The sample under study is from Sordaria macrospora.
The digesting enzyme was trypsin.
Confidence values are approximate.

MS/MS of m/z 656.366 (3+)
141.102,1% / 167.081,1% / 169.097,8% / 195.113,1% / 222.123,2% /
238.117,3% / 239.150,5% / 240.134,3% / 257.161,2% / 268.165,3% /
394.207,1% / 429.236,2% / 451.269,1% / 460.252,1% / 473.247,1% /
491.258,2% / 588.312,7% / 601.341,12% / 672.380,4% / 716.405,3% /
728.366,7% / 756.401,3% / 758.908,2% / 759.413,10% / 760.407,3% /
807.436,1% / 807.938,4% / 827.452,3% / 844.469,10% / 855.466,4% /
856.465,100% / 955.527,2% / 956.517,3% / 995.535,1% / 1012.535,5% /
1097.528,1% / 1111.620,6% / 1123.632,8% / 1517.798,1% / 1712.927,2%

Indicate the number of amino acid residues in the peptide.
It has 20 residues.

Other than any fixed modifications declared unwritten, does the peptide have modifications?
Modifications to report: none.

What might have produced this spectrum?
#1 KQPPPPAQPAVPSAPSGGRK (99%)

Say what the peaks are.
b3-NH3^2	169.097
internal PP	195.113
b2-H2O	239.150
b2-NH3	240.134
b2	257.161
internal PAV	268.165
internal PPAQ	394.207
b4	451.269
internal PPPPAQ	588.312
y6	601.341
y7	672.380
b7	716.405
y16^2	758.908
y8	759.413
y17^2	807.436
b8-NH3	827.452
b8	844.469
y9	856.465
y10	955.527
b10-NH3	995.535
b11	1111.620
y12	1123.632

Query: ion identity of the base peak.
m/z 856.465: y9, the last 9 residues (PSAPSGGRK), charge 1+.

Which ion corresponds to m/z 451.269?
The ion at m/z 451.269 is b4, corresponding to the first 4 residues (KQPP), charge 1+.